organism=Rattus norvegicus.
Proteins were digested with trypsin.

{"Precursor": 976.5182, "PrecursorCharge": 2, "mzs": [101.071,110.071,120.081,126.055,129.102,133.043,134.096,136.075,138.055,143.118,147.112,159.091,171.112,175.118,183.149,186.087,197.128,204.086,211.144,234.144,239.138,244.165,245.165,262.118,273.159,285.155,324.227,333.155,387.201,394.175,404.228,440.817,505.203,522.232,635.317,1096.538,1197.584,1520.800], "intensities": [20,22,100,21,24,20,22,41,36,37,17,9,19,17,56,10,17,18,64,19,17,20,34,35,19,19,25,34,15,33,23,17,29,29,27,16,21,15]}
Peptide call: AVGGFPLLTGQYLIQC[+57.0215]SK
Confidence in the match: 99%
Mods: carbamidomethylation on C16
Molecular formula: C89H142N22O25S
Cleavages seen: 10 of 17
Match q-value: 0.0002
Species: Rattus norvegicus
Fragment annotation:
| m/z | ion |
|---|---|
| 120.081 | immonium F |
| 211.144 | internal PL |
| 183.149 | internal PL-CO |
| 136.075 | immonium Y |
| 143.118 | a2 |
| 262.118 | internal GGF |
| 394.175 | y3 |
| 505.203 | y4-NH3 |
| 522.232 | y4 |
| 635.317 | y5 |
| 324.227 | internal PLL |
| 129.102 | y1-H2O |
| 1197.584 | y10 |
| 101.071 | immonium Q |
| 133.043 | immonium C(cam) |
| 171.112 | b2 |
| 285.155 | b4 |
| 234.144 | y2 |
| 147.112 | y1 |
| 1096.538 | y9 |
| 1520.800 | y13 |
| 186.087 | internal GQ |